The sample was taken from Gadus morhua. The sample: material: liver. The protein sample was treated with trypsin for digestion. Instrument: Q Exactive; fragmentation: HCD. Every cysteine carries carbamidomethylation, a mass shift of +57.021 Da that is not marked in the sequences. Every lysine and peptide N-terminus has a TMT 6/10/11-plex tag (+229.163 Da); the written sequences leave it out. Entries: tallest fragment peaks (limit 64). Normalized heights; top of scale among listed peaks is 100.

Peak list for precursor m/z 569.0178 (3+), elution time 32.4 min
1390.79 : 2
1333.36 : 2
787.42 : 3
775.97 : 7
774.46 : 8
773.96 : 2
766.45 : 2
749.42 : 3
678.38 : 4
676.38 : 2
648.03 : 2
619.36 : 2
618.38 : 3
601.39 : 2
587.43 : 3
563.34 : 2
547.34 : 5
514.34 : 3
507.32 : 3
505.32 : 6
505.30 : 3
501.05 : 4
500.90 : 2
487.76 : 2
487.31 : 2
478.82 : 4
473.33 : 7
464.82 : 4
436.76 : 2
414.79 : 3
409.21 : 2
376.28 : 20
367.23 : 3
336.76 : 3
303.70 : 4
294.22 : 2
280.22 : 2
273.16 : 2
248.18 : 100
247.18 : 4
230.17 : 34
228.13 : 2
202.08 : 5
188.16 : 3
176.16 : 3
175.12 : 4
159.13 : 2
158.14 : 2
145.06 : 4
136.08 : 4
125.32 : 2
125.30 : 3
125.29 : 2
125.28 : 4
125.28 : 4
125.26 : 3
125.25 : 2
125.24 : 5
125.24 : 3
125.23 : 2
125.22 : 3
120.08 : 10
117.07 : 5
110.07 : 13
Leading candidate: KIQQAMGNK 90%
PTMs: only the fixed ones | Elemental formula: C66[13C]12H136N17[15N]3O19S | Monoisotopic mass: 1704.0325 Da | Mass error: -0.5 ppm | Bond coverage: 6 of 8 | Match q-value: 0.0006 | Protein: LEM domain-containing protein (emd, A0A8C4YZQ3) | Neutral mass: 1704.032 Da | Residues whose order the peaks leave open: I2-Q3, G7-N8
Identified fragments:
230.17  intact tag
294.22  b1^2
376.28  y1
414.79  b3^2
478.82  b4^2
514.34  b5^2
547.34  y3
563.34  prec-NH3^3
587.43  b1
678.38  y4
749.42  y5